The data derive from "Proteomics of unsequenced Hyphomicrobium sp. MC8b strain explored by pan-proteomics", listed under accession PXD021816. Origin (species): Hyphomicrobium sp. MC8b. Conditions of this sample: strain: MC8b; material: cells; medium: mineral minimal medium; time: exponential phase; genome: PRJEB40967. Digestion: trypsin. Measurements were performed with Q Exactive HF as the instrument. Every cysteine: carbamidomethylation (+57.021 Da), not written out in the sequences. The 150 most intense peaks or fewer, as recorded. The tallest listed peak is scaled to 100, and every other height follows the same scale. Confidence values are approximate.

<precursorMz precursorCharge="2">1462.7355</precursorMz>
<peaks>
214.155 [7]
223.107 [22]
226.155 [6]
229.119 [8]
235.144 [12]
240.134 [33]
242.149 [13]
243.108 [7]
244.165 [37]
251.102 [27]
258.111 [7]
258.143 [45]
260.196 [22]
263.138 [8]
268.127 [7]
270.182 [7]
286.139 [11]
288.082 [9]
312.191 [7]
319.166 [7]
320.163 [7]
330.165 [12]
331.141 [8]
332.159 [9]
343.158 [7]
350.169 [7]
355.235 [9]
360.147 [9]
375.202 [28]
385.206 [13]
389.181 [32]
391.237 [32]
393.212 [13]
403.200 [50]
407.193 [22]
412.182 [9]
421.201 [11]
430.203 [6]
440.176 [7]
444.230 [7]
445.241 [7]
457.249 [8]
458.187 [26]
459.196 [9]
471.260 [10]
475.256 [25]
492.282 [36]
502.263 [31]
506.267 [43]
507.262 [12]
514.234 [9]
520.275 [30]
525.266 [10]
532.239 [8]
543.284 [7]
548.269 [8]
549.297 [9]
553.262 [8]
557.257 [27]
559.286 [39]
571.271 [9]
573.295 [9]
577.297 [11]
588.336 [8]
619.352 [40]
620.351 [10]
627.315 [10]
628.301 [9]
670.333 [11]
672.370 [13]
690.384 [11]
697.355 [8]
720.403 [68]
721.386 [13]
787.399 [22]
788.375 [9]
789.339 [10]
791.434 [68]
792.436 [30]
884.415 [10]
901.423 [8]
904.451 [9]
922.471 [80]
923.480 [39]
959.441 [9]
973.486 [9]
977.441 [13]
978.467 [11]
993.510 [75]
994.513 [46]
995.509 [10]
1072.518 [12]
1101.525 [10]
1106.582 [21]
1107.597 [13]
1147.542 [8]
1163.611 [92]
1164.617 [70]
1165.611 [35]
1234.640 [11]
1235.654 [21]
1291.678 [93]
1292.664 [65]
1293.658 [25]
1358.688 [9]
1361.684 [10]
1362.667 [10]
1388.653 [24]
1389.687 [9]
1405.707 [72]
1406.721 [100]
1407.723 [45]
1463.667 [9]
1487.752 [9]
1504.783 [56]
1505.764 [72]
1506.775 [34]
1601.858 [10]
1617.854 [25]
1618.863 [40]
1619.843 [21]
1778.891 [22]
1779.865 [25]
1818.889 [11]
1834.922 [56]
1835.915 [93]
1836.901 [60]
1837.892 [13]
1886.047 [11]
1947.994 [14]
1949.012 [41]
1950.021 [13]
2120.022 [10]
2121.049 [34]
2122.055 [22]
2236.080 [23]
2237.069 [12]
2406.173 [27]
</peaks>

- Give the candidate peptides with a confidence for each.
  GLSYVGLDGDIGCIVNGAGLAMATLDMIK
Confidence in the match: 99%

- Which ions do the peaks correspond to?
  y2	260.196
y3	391.237
y4	506.267
y5	619.352
y6	720.403
y7	791.434
y8	922.471
y9	993.510
y10	1106.582
y11	1163.611
y12	1234.640
y13	1291.678
y14	1405.707
y15	1504.783
y16	1617.854
y18	1834.922
y19	1947.994
y21	2120.022
b3	258.143
b4	421.201
b5	520.275
b6	577.297
b7	690.384
b10	977.441
b12	1147.542
b19	1818.889
y8-H2O	904.451
y15-NH3	1487.752
b3-H2O	240.134
b4-H2O	403.200
b5-H2O	502.263
b6-H2O	559.286
b7-H2O	672.370
b8-H2O	787.399
b10-H2O	959.441
b11-H2O	1072.518
a4	393.212
a5	492.282
a6	549.297
int(SY-CO)	223.107
int(LD)	229.119
int(YV-CO)	235.144
int(AGL)	242.149
int(NGA)	243.108
int(SY)	251.102
int(YV)	263.138
int(VGL)	270.182
int(GLD)	286.139
int(DGD)	288.082
int(TLD)	330.165
int(IGC)	331.141
int(SYV-H2O)	332.159
int(GLDG)	343.158
int(SYV)	350.169
int(VGLD)	385.206
int(SYVG)	407.193
y5+i	620.351
y7+i	792.436
y8+i	923.480
y9+i	994.513
y9+2i	995.509
y11+i	1164.617
y11+2i	1165.611
y14+i	1406.721
y14+2i	1407.723
y16+i	1618.863
y18+i	1835.915

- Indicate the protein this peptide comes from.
  Succinate--CoA ligase [ADP-forming] subunit beta (sucC, A0A1I7NRW1, Hyphomicrobium facile), residues 248 to 276; it is shared, with other genes numbering 1.

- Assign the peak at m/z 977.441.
  The ion observed at m/z 977.441 is b10. It represents the first 10 residues (GLSYVGLDGD), charge 1+.

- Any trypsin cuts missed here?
  None.

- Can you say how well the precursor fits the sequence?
  +2.4 ppm, based on a calculated m/z of 1462.7319.